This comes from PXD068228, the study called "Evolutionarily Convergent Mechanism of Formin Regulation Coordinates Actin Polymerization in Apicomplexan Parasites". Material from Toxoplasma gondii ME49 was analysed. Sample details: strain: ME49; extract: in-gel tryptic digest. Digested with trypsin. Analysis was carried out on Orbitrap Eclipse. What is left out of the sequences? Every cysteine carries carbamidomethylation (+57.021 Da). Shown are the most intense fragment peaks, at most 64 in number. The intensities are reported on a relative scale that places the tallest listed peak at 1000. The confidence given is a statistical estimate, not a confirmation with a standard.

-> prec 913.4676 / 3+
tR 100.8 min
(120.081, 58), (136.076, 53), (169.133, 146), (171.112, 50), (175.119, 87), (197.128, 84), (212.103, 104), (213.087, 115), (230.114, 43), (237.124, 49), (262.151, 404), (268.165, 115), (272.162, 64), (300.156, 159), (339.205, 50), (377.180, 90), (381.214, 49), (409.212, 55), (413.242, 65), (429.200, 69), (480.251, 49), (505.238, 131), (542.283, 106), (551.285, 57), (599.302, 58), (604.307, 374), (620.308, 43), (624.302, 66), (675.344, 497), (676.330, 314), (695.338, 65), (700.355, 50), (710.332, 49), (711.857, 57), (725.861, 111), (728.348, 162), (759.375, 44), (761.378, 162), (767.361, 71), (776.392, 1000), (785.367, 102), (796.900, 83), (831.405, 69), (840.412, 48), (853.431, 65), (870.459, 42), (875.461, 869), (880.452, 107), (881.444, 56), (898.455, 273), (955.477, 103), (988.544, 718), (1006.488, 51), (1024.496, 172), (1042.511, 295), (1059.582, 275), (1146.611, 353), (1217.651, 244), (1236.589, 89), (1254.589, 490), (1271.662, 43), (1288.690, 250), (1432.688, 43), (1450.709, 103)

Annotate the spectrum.
y1 +R at 175.119; y2 +S at 262.151; y3 +D at 377.180; y4 +Q at 505.238; y5 +V at 604.307; y6 +A at 675.344; y7 +T at 776.392; y8 +V at 875.461; y9 +L at 988.544; y10 +A at 1059.582; y11 +S at 1146.611; y12 +A at 1217.651; y13 +A at 1288.690; b2 +IG at 171.112; b3 +E at 300.156; b4 +L at 413.242; b5 +E at 542.283; b6 +G at 599.302; b7 +E at 728.348; b8 +G at 785.367; b9 +L at 898.455; b10 +G at 955.477; b11 +S at 1042.511; b13 +PD at 1254.589; b15 +PV at 1450.709; y13-NH3 at 1271.662; b7-H2O at 710.332; b8-H2O at 767.361; b9-H2O at 880.452; b11-H2O at 1024.496; b13-H2O at 1236.589; b15-H2O at 1432.688; a3 at 272.162; a7 at 700.355; a9 at 870.459; int PV-CO at 169.133; int PV at 197.128; int AAS-H2O at 212.103; int PD at 213.087; int AAS at 230.114; int PVA at 268.165; int PVAA at 339.205; int PDPV at 409.212; int GELE at 429.200; int PDPVAA at 551.285

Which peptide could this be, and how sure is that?
IGELEGEGLGSPDPVAASALVTAVQDSR, probability 99%

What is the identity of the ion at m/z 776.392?
Ion y7 is the peak at m/z 776.392: the last 7 residues (TAVQDSR), charge 1+.

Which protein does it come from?
AP2 domain transcription factor AP2X-8 (AP2X8, S8EVW3), residues 318 to 345.

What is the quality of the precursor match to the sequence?
The calculated m/z is 913.4663, so the error is +1.4 ppm.

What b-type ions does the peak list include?
b2, b3, b4, b5, b6, b7, b8, b9, b10, b11, b13 and b15.